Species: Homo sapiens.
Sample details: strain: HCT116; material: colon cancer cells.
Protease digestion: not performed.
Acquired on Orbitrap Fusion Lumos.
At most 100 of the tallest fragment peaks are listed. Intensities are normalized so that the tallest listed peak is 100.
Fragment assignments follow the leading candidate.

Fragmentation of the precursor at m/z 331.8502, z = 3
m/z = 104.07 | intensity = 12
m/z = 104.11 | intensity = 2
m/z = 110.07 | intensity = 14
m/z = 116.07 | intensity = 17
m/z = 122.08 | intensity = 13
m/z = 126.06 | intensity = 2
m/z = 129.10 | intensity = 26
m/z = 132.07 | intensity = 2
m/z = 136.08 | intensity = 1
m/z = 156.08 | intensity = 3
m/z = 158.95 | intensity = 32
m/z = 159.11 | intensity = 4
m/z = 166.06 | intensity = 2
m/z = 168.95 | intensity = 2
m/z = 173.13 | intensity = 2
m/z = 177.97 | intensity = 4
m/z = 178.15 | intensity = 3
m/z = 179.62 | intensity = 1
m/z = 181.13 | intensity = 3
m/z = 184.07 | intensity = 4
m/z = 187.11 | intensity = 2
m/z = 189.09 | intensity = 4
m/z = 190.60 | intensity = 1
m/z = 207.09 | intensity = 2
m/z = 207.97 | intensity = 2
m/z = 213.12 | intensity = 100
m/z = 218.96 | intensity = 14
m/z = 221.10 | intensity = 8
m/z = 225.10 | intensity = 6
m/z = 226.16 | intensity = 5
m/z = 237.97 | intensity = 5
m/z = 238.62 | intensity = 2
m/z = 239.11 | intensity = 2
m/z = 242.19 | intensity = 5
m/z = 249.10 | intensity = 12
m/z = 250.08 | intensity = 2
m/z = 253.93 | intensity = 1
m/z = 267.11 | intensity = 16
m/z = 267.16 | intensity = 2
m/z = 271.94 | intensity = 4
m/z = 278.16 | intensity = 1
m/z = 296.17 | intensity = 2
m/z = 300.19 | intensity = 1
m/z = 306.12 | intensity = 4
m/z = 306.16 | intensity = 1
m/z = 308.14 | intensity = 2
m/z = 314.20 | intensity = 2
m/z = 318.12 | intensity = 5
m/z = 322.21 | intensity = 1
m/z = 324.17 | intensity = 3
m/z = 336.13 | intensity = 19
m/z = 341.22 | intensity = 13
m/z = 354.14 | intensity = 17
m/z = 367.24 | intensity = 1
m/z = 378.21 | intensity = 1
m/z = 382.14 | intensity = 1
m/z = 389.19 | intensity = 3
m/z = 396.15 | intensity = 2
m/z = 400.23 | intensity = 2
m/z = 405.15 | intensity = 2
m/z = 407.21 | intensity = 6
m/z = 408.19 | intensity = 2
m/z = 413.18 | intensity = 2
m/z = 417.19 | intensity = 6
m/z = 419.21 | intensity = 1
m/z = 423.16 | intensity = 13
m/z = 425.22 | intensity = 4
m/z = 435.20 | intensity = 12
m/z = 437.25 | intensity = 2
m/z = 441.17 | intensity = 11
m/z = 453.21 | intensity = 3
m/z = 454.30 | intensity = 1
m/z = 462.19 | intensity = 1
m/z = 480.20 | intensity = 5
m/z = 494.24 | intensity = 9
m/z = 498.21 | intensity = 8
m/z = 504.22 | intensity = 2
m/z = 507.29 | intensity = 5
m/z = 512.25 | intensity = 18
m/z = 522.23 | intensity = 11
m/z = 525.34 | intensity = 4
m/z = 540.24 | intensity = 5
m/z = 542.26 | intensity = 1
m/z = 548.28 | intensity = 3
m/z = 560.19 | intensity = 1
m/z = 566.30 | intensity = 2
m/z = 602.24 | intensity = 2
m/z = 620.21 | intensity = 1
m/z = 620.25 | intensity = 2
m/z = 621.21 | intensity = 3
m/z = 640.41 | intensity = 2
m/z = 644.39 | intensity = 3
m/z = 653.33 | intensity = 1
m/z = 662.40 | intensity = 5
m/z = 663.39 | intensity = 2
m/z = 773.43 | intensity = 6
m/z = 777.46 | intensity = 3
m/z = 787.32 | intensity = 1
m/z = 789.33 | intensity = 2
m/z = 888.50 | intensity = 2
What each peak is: 116.07 (y1 +P); 213.12 (y2 +P); 341.22 (y3 +K); 454.30 (y4 +I); 640.41 (y6 +SV); 777.46 (y7 +H); 354.14 (b3 +SEH); 441.17 (b4 +S); 540.24 (b5 +V); 653.33 (b6 +I); 888.50 (y8-H2O); 336.13 (b3-H2O); 423.16 (b4-H2O); 522.23 (b5-H2O); 189.09 (a2); 413.18 (a4); 512.25 (a5); 300.19 (int SVI); 306.16 (int HSV-H2O); 324.17 (int HSV); 437.25 (int HSVI); 453.21 (int EHSV); 110.07 (imm H)
Candidate peptides: {"SEHSVIKPP": 0.99}
Modified residues: none; Chemical formula: C44H72N12O14; Monoisotopic mass: 992.5291 Da; Precursor mass error: -0.3 ppm; Share of listed intensity explained: 44%; Backbone bonds with an ion: 7 of 8; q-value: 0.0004; Source protein: WD repeat-containing protein 47 (WDR47, O94967); Measured neutral mass: 992.529 Da; Residues the ladder does not order: S1-E2